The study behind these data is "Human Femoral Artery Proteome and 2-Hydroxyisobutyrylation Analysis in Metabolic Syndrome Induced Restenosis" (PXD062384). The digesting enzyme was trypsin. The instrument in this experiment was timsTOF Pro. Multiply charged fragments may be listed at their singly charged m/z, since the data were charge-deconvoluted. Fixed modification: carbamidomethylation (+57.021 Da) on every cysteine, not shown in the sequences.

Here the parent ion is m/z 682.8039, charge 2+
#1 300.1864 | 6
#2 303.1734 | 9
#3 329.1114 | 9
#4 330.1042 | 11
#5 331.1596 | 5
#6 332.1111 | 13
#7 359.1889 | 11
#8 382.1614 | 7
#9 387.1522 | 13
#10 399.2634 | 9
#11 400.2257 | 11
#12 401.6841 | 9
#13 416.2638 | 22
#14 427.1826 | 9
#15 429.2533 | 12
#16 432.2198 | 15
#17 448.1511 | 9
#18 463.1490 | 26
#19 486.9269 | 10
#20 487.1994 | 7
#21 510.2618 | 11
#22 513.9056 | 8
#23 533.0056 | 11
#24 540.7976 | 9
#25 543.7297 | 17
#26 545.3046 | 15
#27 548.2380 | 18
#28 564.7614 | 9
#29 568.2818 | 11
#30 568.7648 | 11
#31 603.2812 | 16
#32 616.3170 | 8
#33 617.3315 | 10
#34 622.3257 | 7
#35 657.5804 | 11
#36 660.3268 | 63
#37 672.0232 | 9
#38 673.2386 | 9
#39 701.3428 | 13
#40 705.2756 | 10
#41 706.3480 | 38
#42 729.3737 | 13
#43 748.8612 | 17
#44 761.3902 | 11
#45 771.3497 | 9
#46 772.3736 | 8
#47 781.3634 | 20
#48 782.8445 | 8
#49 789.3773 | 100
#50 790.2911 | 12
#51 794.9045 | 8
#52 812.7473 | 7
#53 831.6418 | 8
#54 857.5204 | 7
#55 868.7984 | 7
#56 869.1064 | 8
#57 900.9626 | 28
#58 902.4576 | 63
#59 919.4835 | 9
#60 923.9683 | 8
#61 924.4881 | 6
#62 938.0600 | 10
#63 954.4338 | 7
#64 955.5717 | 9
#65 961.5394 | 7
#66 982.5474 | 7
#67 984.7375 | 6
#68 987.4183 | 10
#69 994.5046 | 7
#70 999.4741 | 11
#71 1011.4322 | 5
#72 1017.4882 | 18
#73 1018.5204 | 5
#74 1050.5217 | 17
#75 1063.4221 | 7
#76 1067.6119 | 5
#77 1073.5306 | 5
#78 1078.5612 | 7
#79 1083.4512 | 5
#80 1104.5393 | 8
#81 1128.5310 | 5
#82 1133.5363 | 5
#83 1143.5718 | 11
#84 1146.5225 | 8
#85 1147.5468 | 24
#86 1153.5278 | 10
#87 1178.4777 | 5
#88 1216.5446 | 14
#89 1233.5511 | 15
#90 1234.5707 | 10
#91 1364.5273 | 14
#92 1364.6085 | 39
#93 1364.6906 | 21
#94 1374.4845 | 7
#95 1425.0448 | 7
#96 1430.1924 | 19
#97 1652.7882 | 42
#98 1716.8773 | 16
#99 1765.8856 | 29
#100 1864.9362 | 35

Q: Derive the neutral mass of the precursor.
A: Multiplying (m/z − 1.00728) by 2 gives a neutral mass of 1363.593 Da.

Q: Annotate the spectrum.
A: 303.1734: y3 +GAR, 416.2638: y4 +L, 545.3046: y5 +E, 660.3268: y6 +D, 789.3773: y7 +E, 902.4576: y8 +L, 1017.4882: y9 +D, 1146.5225: y10 +E, 1233.5511: y11 +S, 463.1490: b4, 705.2756: b6 +LE, 771.3497: y7-H2O, 999.4741: y9-H2O, 1128.5310: y10-H2O, 564.7614: y10-H2O++, 1216.5446: y11-NH3, 332.1111: int. SED, 487.1994: int. EDLE

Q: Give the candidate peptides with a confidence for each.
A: MSEDLEDELGAR (0.99)

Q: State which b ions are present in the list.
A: b4 and b6.

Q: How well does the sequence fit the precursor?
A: The error is +0.5 ppm relative to the theoretical m/z of 682.8036.

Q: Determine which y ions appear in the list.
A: y3, y4, y5, y6, y7, y8, y9, y10 and y11.